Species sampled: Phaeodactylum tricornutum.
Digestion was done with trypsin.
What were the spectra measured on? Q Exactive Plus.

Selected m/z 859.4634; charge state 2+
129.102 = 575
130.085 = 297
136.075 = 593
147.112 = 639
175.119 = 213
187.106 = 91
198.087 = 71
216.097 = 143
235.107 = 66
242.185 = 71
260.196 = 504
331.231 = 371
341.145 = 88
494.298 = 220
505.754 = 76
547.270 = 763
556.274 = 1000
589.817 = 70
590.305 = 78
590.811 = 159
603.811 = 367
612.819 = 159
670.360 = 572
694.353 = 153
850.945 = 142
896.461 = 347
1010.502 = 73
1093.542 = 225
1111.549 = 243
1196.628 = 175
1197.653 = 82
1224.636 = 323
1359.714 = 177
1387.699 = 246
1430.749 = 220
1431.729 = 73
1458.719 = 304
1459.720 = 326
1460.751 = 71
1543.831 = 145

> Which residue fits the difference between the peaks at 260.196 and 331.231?
That is a gap of 71.035, so it matches alanine (A) (residue mass 71.037).

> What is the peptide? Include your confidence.
1. RQAVTNPENTLYAIK (prob. 99%)

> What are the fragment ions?
y1-H2O	129.10
y1-NH3	130.09
Y immonium	136.08
y1	147.11
int. TN-H2O	198.09
int. TN	216.10
int. YA	235.11
y2-H2O	242.19
y2	260.20
y3	331.23
int. NPE	341.15
y4	494.30
b9(2+)	505.75
b10-H2O(2+)	547.27
b10(2+)	556.27
b11-H2O(2+)	603.81
b11(2+)	612.82
b6	670.36
b12(2+)	694.35
p-NH3(2+)	850.95
b8	896.46
b9	1010.50
b10-H2O	1093.54
b10	1111.55
b11	1224.64
b12	1387.70
b13	1458.72
b13 iso1	1459.72
y14-H2O	1543.83

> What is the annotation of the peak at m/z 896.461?
For m/z 896.461, the assignment is b8: the first 8 residues (RQAVTNPE), charge 1+.